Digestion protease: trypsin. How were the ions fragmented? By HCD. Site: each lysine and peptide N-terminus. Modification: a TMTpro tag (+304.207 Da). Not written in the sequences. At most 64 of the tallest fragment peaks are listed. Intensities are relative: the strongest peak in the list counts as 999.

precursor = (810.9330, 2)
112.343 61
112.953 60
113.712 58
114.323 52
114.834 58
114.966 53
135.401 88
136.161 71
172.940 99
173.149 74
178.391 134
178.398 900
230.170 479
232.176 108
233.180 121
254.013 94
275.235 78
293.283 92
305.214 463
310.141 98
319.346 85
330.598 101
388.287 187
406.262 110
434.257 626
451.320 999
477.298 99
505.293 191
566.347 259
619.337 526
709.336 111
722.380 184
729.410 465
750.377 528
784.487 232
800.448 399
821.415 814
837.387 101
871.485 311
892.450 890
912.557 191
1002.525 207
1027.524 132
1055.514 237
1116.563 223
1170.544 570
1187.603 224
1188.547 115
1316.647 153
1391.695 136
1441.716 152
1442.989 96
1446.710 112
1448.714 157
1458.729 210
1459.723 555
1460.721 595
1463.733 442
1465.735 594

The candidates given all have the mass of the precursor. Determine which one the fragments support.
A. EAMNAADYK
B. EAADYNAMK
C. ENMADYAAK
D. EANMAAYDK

Answer: D

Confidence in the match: 99%
Ions assigned:
mz,ion
451.320,y1
892.450,b6
821.415,b5
434.257,b1
1170.544,b8
750.377,b4
619.337,b3
729.410,y3
305.214,cleaved tag
800.448,y4
871.485,y5
566.347,y2
1055.514,b7
1187.603,y8
1116.563,y7
1002.525,y6
505.293,b2
722.380,a4
1027.524,a7
406.262,a1
477.298,a2